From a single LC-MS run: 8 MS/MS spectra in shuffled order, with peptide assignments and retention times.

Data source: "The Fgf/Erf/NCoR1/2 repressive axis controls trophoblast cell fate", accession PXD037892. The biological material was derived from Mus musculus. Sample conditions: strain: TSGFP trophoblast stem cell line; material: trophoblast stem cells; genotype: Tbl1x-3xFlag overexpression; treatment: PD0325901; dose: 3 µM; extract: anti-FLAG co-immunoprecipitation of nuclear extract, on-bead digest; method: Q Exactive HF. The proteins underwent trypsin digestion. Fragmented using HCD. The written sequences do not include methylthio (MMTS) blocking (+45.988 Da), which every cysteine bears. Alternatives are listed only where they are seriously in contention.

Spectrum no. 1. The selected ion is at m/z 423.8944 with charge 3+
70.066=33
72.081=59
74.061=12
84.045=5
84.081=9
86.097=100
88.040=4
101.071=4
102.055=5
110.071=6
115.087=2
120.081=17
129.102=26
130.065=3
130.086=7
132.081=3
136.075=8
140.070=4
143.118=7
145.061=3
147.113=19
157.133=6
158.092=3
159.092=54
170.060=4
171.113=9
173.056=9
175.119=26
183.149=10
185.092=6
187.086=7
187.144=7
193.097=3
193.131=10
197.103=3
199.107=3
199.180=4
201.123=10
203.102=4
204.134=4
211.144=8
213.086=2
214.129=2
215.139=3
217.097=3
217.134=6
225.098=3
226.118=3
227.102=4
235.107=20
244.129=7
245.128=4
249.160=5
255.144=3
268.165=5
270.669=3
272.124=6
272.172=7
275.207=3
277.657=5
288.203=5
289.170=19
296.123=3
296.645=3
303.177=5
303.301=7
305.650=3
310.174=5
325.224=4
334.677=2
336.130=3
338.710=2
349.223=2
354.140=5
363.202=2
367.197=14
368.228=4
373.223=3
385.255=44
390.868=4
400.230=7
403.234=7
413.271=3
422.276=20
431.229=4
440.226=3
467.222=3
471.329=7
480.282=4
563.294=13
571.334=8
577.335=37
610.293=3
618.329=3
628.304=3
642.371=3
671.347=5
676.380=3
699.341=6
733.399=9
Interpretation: GRPETSAWPLR
ID confidence: 0.99
Peak labels: immonium P 70.066 | immonium T 74.061 | immonium E-H2O 84.045 | immonium L/I 86.097 | immonium E 102.055 | y1-NH3 158.092 | immonium W 159.092 | y1 175.119 | y3 2+ 193.131 | b2-NH3 197.103 | b2 214.129 | y4-NH3 2+ 277.657 | y2 288.203 | b6-H2O 2+ 305.650 | y3-NH3 368.228 | y3 385.255 | b4 440.226 | y4 571.334 | b6-H2O 610.293 | b6 628.304 | y5 642.371 | a7 671.347 | b7 699.341
Elution time: 68.2 minutes

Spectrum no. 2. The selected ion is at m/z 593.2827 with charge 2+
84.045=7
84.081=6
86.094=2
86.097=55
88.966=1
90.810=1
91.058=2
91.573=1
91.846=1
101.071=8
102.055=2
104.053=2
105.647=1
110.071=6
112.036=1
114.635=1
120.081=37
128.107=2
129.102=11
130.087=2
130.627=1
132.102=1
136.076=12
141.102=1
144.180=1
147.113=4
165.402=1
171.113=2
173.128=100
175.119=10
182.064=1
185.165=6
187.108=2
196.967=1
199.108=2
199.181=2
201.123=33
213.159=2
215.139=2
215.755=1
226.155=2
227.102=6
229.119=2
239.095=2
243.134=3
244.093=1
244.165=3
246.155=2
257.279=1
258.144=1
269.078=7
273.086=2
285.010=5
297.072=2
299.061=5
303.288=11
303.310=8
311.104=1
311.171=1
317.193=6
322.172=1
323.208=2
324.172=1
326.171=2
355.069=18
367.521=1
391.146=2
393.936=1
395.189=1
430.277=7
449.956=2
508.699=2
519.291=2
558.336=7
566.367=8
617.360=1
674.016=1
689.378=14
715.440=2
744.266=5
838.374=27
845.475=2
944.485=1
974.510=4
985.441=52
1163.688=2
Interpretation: TVFCMQLAAR
ID confidence: 0.99
Peak labels: immonium Q-NH3 84.045 | immonium L/I 86.097 | immonium Q 101.071 | immonium M 104.053 | immonium F 120.081 | a2 173.128 | y1 175.119 | b2 201.123 | y2 246.155 | internal FC-CO 269.078 | internal FC 297.072 | y3 317.193 | y4 430.277 | y5 558.336 | y6 689.378 | y7 838.374 | y8 985.441
Elution time: 129.4 minutes

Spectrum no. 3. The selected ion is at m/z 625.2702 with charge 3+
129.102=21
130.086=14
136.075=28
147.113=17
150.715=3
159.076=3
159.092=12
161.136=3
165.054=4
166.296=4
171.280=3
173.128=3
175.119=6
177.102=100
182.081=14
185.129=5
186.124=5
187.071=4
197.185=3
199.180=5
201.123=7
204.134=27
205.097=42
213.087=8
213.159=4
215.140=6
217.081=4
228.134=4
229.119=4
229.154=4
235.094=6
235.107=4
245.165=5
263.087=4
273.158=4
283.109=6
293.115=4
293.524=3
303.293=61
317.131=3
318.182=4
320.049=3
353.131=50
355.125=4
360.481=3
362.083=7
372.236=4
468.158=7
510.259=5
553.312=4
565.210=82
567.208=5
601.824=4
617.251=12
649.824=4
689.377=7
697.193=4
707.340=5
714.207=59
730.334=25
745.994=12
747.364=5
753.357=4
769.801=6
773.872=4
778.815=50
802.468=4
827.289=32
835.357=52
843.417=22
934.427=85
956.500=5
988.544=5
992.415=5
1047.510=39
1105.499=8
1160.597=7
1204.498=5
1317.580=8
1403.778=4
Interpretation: GFLTERDDILCPDCGK
ID confidence: 0.99
Peak labels: y1-H2O 129.102 | y1-NH3 130.086 | y1 147.113 | a2 177.102 | y2-H2O 186.124 | internal DI-CO 201.123 | y2 204.134 | b2 205.097 | internal PD 213.087 | internal LT 215.140 | internal DI 229.119 | internal LC-CO 235.094 | internal LC 263.087 | y5 2+ 283.109 | b3 318.182 | y3 353.131 | internal CPD 362.083 | y4 468.158 | y5 565.210 | y6 714.207 | y13-H2O 2+ 769.801 | y13 2+ 778.815 | y7 827.289 | y14 2+ 835.357 | b8 934.427 | b9 1047.510 | b10 1160.597
Elution time: 147.3 minutes

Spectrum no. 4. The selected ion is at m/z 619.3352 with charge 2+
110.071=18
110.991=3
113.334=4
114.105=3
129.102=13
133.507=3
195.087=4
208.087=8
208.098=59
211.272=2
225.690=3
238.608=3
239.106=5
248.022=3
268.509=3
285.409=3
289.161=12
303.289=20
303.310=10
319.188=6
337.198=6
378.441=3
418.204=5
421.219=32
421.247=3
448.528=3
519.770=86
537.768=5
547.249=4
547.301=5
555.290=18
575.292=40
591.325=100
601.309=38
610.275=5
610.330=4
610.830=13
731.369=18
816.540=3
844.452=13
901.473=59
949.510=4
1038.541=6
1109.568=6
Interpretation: KAHGLLAEENR
ID confidence: 0.99
Peak labels: immonium H 110.071 | internal HG 195.087 | y2 289.161 | b3-H2O 319.188 | b3 337.198 | y3 418.204 | y9 2+ 519.770 | y4 547.249 | y10 2+ 555.290 | parent-H2O 2+ 610.330 | y6 731.369 | y7 844.452 | y8 901.473 | b9 949.510 | y9 1038.541 | y10 1109.568
Elution time: 24.0 minutes

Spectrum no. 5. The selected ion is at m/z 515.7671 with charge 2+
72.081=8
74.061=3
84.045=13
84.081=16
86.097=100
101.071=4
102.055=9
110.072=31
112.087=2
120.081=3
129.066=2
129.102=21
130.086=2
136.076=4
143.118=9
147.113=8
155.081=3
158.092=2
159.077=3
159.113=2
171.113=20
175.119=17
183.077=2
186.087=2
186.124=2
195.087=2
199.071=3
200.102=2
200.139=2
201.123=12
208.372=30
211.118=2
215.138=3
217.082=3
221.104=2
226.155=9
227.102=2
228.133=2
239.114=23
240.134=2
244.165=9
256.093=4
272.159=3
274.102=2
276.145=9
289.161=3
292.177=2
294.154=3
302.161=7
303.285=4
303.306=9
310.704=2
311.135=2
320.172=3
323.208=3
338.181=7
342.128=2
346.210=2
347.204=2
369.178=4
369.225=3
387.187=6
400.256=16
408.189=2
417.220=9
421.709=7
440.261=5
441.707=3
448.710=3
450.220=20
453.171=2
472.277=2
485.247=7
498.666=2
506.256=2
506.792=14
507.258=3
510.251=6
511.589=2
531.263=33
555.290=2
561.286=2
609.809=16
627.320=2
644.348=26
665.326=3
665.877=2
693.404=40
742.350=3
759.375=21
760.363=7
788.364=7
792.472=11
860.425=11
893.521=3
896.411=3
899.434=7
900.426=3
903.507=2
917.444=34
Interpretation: IGTDINQNR
ID confidence: 0.99
Peak labels: immonium T 74.061 | immonium Q-NH3 84.045 | immonium L/I 86.097 | immonium Q 101.071 | immonium R-NH3 112.087 | a2 143.118 | y1-NH3 158.092 | internal GT 159.077 | b2 171.113 | y1 175.119 | internal TD-H2O 199.071 | internal IN-CO 200.139 | internal TD 217.082 | internal IN 228.133 | a3 244.165 | internal GTD-H2O 256.093 | b3 272.159 | internal GTD 274.102 | y2 289.161 | b4-H2O 369.178 | b4 387.187 | y3 417.220 | y7-H2O 2+ 421.709 | y8-H2O 2+ 450.220 | parent-NH3 2+ 507.258 | y4 531.263 | y5-NH3 627.320 | y5 644.348 | y6-NH3 742.350 | y6 759.375 | y7 860.425 | y8-H2O 899.434 | y8 917.444
Elution time: 39.3 minutes

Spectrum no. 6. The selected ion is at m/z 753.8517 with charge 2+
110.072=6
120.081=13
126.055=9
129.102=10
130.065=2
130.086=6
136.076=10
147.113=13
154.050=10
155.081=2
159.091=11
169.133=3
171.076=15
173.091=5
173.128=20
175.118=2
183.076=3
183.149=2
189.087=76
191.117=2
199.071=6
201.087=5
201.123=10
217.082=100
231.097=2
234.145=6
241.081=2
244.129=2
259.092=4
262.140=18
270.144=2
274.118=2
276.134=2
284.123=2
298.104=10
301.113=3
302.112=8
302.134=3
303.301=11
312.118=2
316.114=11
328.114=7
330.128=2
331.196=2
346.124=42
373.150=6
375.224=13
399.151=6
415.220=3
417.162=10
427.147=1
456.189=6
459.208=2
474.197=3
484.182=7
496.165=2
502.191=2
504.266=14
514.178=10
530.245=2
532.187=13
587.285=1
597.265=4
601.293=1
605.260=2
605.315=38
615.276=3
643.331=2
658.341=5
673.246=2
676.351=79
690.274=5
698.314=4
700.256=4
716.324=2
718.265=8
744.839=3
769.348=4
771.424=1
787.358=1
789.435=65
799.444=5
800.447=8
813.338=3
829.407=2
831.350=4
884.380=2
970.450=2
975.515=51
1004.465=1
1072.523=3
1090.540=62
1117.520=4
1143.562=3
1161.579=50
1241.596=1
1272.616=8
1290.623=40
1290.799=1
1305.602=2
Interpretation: SEEADWLATELDK
ID confidence: 0.99
Peak labels: y1-H2O 129.102 | y1-NH3 130.086 | y1 147.113 | internal AT-H2O 155.081 | immonium W 159.091 | internal AT 173.091 | internal EA-H2O 183.076 | a2 189.087 | b2-H2O 199.071 | internal EA 201.087 | b2 217.082 | internal TE 231.097 | internal EE-H2O 241.081 | y2-H2O 244.129 | internal EE 259.092 | y2 262.140 | internal DW-CO 274.118 | internal ATE-H2O 284.123 | internal EAD-H2O 298.104 | internal DW 302.112 | internal ATE 302.134 | internal EEA-H2O 312.118 | internal EAD 316.114 | b3-H2O 328.114 | internal EEA 330.128 | b3 346.124 | internal ADW 373.150 | y3 375.224 | b4-H2O 399.151 | internal LATE 415.220 | b4 417.162 | internal TELD 459.208 | internal EADW 502.191 | y4 504.266 | b5-H2O 514.178 | b5 532.187 | y5 605.315 | y6-H2O 658.341 | y6 676.351 | a6 690.274 | b6-H2O 700.256 | b6 718.265 | parent-H2O 2+ 744.839 | y7-H2O 771.424 | y7 789.435 | b7-H2O 813.338 | b7 831.350 | b8-H2O 884.380 | y8 975.515 | y9-H2O 1072.523 | y9 1090.540 | y10-H2O 1143.562 | y10 1161.579 | y11-H2O 1272.616 | y11 1290.623
Elution time: 137.2 minutes

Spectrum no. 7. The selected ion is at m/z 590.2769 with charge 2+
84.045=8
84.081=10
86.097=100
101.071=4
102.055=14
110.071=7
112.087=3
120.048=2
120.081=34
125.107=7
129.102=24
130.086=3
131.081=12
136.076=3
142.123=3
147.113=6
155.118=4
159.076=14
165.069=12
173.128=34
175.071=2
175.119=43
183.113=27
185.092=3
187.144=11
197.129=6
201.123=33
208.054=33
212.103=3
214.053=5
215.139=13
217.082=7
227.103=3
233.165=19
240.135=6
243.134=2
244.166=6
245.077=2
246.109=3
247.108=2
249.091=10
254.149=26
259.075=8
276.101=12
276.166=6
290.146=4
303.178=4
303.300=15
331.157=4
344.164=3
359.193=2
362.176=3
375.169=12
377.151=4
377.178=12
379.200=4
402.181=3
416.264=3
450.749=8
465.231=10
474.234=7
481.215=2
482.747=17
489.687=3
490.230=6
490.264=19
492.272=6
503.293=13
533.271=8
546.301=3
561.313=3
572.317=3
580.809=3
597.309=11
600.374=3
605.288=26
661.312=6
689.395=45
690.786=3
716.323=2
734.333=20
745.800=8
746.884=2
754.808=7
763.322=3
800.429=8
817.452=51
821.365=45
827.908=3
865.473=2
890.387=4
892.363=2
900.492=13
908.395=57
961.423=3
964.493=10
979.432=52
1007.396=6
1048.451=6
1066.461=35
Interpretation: LSASSEDISDR
ID confidence: 0.99
Peak labels: immonium E-H2O 84.045 | immonium L/I 86.097 | immonium E 102.055 | immonium R-NH3 112.087 | internal SA-CO 131.081 | internal SA 159.076 | a2 173.128 | internal SS 175.071 | y1 175.119 | b2-H2O 183.113 | b2 201.123 | internal SE 217.082 | a3 244.166 | internal ED 245.077 | internal SAS 246.109 | b3-H2O 254.149 | y2 290.146 | b4 359.193 | y3 377.178 | y7-H2O 2+ 402.181 | y9-H2O 2+ 481.215 | y4 490.264 | y5 605.288 | y6-H2O 716.323 | y6 734.333 | y7 821.365 | y8-H2O 890.387 | y8 908.395 | y9-H2O 961.423 | y9 979.432 | y10-H2O 1048.451 | y10 1066.461
Likely interfering peptide: LTM[+15.9949]QVSSLQR/2 at m/z 589.81, with b2 215.139 | y2 303.178 | b3 362.176 | y3 416.264 | b4 490.230 | y4 503.293 | y6 689.395 | y7 817.452 | y8 964.493
Elution time: 52.4 minutes

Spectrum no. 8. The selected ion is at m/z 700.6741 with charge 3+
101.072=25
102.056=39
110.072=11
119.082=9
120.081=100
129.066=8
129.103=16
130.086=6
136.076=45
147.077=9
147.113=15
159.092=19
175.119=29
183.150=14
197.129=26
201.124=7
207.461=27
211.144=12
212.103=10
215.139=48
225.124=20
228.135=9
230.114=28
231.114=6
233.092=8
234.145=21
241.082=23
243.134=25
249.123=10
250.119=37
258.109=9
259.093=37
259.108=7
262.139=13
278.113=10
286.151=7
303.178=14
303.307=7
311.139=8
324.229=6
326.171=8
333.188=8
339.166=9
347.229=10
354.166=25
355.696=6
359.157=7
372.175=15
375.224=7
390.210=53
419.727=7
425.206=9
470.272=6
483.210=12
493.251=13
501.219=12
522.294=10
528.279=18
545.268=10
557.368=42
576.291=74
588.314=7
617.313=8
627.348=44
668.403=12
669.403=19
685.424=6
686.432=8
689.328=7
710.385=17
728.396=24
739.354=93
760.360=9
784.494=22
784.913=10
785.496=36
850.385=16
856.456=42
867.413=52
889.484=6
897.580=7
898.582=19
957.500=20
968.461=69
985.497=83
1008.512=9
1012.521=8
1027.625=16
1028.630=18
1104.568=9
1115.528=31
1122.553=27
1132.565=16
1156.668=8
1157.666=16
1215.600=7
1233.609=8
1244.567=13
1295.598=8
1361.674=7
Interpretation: IREEVTQEFTQYWSQR
ID confidence: 0.99
Peak labels: immonium Q 101.072 | immonium E 102.056 | immonium F 120.081 | immonium Y 136.076 | immonium W 159.092 | y1 175.119 | internal VT 201.124 | internal TQ-H2O 212.103 | internal TQ 230.114 | internal FT-H2O 231.114 | internal EE-H2O 241.082 | internal FT 249.123 | internal QE 258.109 | internal EE 259.093 | y2-NH3 286.151 | y2 303.178 | b6-H2O 2+ 355.696 | internal TQE 359.157 | y3 390.210 | b7-H2O 2+ 419.727 | y6-H2O 2+ 425.206 | b8 2+ 493.251 | b4 528.279 | y4 576.291 | b10 2+ 617.313 | b5 627.348 | b6-H2O 710.385 | b6 728.396 | y5 739.354 | y6-NH3 850.385 | b7 856.456 | y6 867.413 | a8 957.500 | y7 968.461 | b8 985.497 | a9 1104.568 | y8 1115.528 | b9 1132.565 | b10-H2O 1215.600 | b10 1233.609 | y9 1244.567 | b11 1361.674
Elution time: 124.2 minutes